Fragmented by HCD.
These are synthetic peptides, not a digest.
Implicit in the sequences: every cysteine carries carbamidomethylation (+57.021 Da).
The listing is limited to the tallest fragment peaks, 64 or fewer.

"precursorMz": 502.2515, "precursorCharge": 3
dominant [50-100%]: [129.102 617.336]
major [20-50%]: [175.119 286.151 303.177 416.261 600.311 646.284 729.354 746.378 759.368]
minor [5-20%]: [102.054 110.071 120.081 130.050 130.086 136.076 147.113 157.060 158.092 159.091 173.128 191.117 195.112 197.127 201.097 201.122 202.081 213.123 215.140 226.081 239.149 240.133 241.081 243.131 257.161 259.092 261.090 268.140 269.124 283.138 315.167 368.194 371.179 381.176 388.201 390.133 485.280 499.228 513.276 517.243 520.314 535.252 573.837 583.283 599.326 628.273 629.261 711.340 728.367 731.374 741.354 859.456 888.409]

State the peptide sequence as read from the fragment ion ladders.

With m/z 502.2515 and charge 3+, the precursor has a neutral mass of 1503.733 Da.

From the C-terminus, the y series, with water plus one proton (19.018) as its origin:
y1 175.119: +156.101 = R
y2 303.177: +128.058 = Q
y3 416.261: +113.084 = L/I
y5 617.336: +201.075 = a gap consistent with N + S
y6 746.378: +129.042 = E
y7 859.456: +113.078 = L/I
Subtracting the last y ion from MH+: 645.28 = an unassigned stretch

b series, N-terminal residue first, counted from a proton (1.007):
b2 257.161: +256.154 = a gap consistent with K + Q
b3 388.201: +131.040 = M
b4 517.243: +129.042 = E
b5 646.284: +129.041 = E
b6 759.368: +113.084 = L/I
b7 888.409: +129.041 = E

So far the sequence reads <256.154>MEELE<201.075>LQR, with masses in place of the unread parts. L is written for L/I.

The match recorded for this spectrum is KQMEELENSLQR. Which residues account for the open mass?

- KQ: calculated 256.154, observed 256.154
- NS: calculated 201.075, observed 201.075
Its calculated mass is 1503.735 Da, and the precursor gives 1503.733.

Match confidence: very strong
Fragment ions: 175.119 = y1 | 303.177 = y2 | 416.261 = y3 | 617.336 = y5 | 746.378 = y6 | 859.456 = y7 | 257.161 = b2 | 388.201 = b3 | 517.243 = b4 | 646.284 = b5 | 759.368 = b6 | 888.409 = b7 | 158.092 = y1-17 | 286.151 = y2-17 | 485.280 = y4-18 | 599.326 = y5-18 | 600.311 = y5-17 | 728.367 = y6-18 | 729.354 = y6-17 | 239.149 = b2-18 | 240.133 = b2-17 | 120.081 = b2-18^2 | 371.179 = b3-17 | 499.228 = b4-18 | 628.273 = b5-18 | 629.261 = b5-17 | 741.354 = b6-18 | 731.374 = a6 | 173.128 = int. SL-28 | 201.122 = int. SL | 202.081 = int. NS | 215.140 = int. EL-28 | 241.081 = int. EE-18 | 243.131 = int. EL | 259.092 = int. EE | 261.090 = int. ME | 315.167 = int. NSL | 390.133 = int. MEE | 102.054 = immonium E